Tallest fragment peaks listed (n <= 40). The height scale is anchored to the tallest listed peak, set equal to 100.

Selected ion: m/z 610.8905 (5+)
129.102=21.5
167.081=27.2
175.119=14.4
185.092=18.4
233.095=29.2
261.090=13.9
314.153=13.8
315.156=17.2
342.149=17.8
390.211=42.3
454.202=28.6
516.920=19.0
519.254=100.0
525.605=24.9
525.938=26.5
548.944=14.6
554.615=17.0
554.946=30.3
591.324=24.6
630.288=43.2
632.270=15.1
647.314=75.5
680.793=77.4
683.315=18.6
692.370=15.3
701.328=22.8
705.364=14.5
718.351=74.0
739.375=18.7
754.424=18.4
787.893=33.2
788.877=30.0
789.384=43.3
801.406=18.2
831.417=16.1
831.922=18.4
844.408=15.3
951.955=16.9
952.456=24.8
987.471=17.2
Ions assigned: 175.119 = y1; 390.211 = y3; 519.254 = y4; 647.314 = y5; 718.351 = y6; 789.384 = y7; 261.090 = b2; 630.288 = y5-NH3; 315.156 = y5-H2O^2+; 701.328 = y6-NH3; 342.149 = b3-H2O; 233.095 = a2
What it could be:
  EMVSQLQREC(cam)YLKHDLC(cam)AAAQENTR 90%
Modified residues: carbamidomethylation on C10 and carbamidomethylation on C17 | Molecular formula: C125H204N40O43S3 | Mass error: -0.2 ppm | Intensity explained: 44% | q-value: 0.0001 | Taxon: Homo sapiens | Neutral mass: 3049.416 Da

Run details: The analysed material came from Homo sapiens. Sample conditions: strain: HAP1; material: cells; genotype: ADO knockout, transfected with JUNB-FLAG plasmid; health: chronic myelogenous leukemia derived cell line; treatment: non-targeting control siRNA; dose: 25 nM siRNA; medium: IMDM; extract: JUNB-FLAG immunoprecipitation (Flag-Trap), Arg-C digest. Recorded with HCD fragmentation (instrument: Orbitrap Eclipse).